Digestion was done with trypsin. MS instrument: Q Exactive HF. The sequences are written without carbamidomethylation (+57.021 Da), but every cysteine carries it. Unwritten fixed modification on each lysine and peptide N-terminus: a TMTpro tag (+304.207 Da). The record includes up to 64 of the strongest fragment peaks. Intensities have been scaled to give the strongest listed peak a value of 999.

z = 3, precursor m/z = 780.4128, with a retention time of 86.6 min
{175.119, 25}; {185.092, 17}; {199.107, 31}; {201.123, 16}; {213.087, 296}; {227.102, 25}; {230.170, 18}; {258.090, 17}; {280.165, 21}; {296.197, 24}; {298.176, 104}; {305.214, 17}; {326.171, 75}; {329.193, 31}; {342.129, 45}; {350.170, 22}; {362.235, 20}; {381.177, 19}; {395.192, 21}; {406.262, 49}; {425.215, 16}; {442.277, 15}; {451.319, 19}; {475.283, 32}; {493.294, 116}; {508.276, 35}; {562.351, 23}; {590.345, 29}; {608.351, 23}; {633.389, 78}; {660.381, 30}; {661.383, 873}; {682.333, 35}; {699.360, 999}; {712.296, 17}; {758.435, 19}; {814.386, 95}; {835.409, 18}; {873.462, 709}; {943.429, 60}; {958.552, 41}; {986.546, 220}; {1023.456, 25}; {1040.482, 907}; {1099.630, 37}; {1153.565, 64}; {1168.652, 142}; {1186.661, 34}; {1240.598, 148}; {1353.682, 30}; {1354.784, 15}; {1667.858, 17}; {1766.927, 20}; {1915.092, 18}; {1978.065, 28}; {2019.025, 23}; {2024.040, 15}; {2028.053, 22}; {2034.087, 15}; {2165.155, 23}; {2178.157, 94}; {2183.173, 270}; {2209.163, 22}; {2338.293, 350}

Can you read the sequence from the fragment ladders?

The 3+ precursor at m/z 780.4128 corresponds to a neutral mass of 2338.217 Da.

y ladder from the C-terminus, baseline water + proton = 19.018:
y1 175.119: +156.101 = R
y3 329.193: +154.074 = a gap (could be G + P, in either order)
y4 442.277: +113.084 = L/I
y6 699.360: +257.083 = a gap (could be C(+57.02) + P, or E + Q, in either order)
y7 814.386: +115.026 = D
y8 943.429: +129.043 = E
y9 1040.482: +97.053 = P
y10 1153.565: +113.083 = L/I
y11 1240.598: +87.033 = S
y12 1353.682: +113.084 = L/I
From the final y ion to the full peptide (MH+): 985.54 = residues not identified by this step

From a start of one proton (1.007), the b ions read from the N-terminal end:
b1 406.262: +405.255 = T with the terminal +304.21
b2 493.294: +87.032 = S
b3 590.345: +97.051 = P
b4 661.383: +71.038 = A
b5 758.435: +97.052 = P
b6 873.462: +115.027 = D
b7 986.546: +113.084 = L/I
b8 1099.630: +113.084 = L/I
b9 1186.661: +87.031 = S

Reading, N- to C-terminus: TSPAPDLLSLPED{257.083}L{154.074}R (unresolved stretches are given as masses). Each L may be isoleucine.

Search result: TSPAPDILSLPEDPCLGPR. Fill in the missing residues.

257.083 = PC[Carbamidomethyl] (calculated 257.083)
154.074 = GP (calculated 154.074)
Its calculated mass is 2338.216 Da, and the precursor gives 2338.217.

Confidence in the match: 99%
Assignments: 175.119 = y1 | 185.092 = int SP | 199.107 = int PE-CO | 201.123 = int LS | 213.087 = int PD | 227.102 = int PE | 258.090 = int PC | 280.165 = int SLP-H2O | 298.176 = int SLP | 305.214 = cleaved tag | 326.171 = int PDI | 329.193 = y3 | 342.129 = int PED | 381.177 = int PAPD | 406.262 = b1 | 442.277 = y4 | 475.283 = b2-H2O | 493.294 = b2 | 562.351 = a3 | 590.345 = b3 | 633.389 = a4 | 661.383 = b4 | 682.333 = y6-NH3 | 699.360 = y6 | 712.296 = int PEDPCL | 758.435 = b5 | 814.386 = y7 | 873.462 = b6 | 943.429 = y8 | 958.552 = a7 | 986.546 = b7 | 1023.456 = y9-NH3 | 1040.482 = y9 | 1099.630 = b8 | 1153.565 = y10 | 1168.652 = b9-H2O | 1186.661 = b9 | 1240.598 = y11 | 1353.682 = y12